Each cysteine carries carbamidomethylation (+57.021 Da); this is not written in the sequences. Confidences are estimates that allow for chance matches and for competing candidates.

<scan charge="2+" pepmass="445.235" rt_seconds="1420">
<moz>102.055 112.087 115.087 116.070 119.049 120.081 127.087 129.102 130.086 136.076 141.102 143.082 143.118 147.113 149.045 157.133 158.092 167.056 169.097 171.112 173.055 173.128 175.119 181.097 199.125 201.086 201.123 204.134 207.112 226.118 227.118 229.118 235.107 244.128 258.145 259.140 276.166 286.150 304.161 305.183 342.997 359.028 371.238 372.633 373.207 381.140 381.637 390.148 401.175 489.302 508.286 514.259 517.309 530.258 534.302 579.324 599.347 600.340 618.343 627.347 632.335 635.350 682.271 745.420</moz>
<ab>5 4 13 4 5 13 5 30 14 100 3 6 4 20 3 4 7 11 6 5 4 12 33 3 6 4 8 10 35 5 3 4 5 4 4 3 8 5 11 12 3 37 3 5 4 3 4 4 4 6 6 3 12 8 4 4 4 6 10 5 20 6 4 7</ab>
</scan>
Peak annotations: y1 at 147.11; y2 at 204.13; y3 at 305.18; y5 at 489.30; y6 at 618.34; b2 at 173.06; y1-H2O at 129.10; y1-NH3 at 130.09; y4-NH3²⁺ at 201.12; y6-H2O at 600.34; a3 at 244.13; immonium E at 102.06
Best hit: DGVEALTGK 0.99
Chemical formula: C37H64N10O15
Theoretical neutral mass: 888.4553 Da
Backbone bonds with an ion: 6 of 8
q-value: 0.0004
Protein's organism: Phaeodactylum tricornutum
Precursor neutral mass: 888.455 Da

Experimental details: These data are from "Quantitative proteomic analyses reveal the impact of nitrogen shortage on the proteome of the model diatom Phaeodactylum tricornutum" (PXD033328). Taxon: Phaeodactylum tricornutum. The sample: strain: Pt1 CCMP2561; material: cells; time: 7 days. The proteins had been digested by trypsin. Recorded with HCD fragmentation (instrument: Q Exactive HF).